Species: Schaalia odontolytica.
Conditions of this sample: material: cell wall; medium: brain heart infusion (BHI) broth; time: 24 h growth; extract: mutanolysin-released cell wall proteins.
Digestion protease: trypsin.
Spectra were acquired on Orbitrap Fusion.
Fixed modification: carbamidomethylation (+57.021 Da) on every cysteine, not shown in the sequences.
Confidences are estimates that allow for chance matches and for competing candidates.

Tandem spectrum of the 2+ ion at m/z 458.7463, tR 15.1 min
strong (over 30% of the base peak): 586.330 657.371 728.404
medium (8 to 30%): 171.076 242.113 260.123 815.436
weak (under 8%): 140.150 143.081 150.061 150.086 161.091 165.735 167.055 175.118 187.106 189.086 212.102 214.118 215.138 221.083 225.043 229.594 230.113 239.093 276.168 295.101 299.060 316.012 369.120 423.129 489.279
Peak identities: 175.118 [y1 +R] | 276.168 [y2 +T] | 489.279 [y4 +NV] | 586.330 [y5 +P] | 657.371 [y6 +A] | 728.404 [y7 +A] | 815.436 [y8 +S] | 189.086 [b2 +TS] | 260.123 [b3 +A] | 171.076 [b2-H2O] | 242.113 [b3-H2O] | 161.091 [a2] | 143.081 [int. AA] | 212.102 [int. PN] | 214.118 [int. NV] | 230.113 [int. SAA]
Suggested sequence: TSAAPNVTR
Est. probability: 99%
Runners-up: none
Chemical formula: C37H65N13O14 | Monoisotopic mass: 915.4774 Da | Matched intensity: 83% | Cleavages seen: 7 of 8 | Taxon: Schaalia odontolytica | Observed mass: 915.478 Da | Stretches of unproven order: N6-V7